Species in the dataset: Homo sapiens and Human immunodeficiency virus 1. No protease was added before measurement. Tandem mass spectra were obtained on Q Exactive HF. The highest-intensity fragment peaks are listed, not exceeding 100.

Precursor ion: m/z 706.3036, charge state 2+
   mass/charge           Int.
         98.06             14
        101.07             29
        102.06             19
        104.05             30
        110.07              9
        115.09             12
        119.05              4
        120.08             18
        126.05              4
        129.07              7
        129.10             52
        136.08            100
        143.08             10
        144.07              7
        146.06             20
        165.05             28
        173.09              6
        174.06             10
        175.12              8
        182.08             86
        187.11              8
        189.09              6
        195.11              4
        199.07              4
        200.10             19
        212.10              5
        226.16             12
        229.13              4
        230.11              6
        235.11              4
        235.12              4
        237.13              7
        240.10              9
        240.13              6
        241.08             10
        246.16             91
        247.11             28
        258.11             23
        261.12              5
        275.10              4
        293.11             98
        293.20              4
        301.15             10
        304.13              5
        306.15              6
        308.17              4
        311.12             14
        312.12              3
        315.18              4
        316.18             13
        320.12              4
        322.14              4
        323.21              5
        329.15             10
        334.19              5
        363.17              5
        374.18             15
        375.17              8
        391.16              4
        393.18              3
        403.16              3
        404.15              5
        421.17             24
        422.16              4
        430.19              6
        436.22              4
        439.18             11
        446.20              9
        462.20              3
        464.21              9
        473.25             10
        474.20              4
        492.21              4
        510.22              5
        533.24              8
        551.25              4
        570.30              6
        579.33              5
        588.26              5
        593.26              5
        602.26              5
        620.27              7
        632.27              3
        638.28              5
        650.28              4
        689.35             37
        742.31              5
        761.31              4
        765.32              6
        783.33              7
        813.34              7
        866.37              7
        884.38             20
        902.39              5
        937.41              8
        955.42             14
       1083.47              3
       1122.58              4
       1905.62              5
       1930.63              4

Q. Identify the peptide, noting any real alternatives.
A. AAYGTSSYTAQEY, firm

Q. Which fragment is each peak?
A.
182.08: y1
311.12: y2
439.18: y3
510.22: y4
143.08: b2
306.15: b3
363.17: b4
464.21: b5
551.25: b6
638.28: b7
902.39: b9
293.11: y2-H2O
421.17: y3-H2O
422.16: y3-NH3
492.21: y4-H2O
593.26: y5-H2O
446.20: b5-H2O
533.24: b6-H2O
620.27: b7-H2O
783.33: b8-H2O
884.38: b9-H2O
955.42: b10-H2O
1083.47: b11-H2O
115.09: a2
436.22: a5
301.15: int(TAQ)
304.13: int(YGT-H2O)
322.14: int(YGT)
329.15: int(AQE)
393.18: int(AYGT)
430.19: int(TAQE)
101.07: imm Q
102.06: imm E
136.08: imm Y

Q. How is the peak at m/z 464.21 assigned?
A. The ion b5 gives the peak at m/z 464.21; it corresponds to the first 5 residues (AAYGT), charge 1+.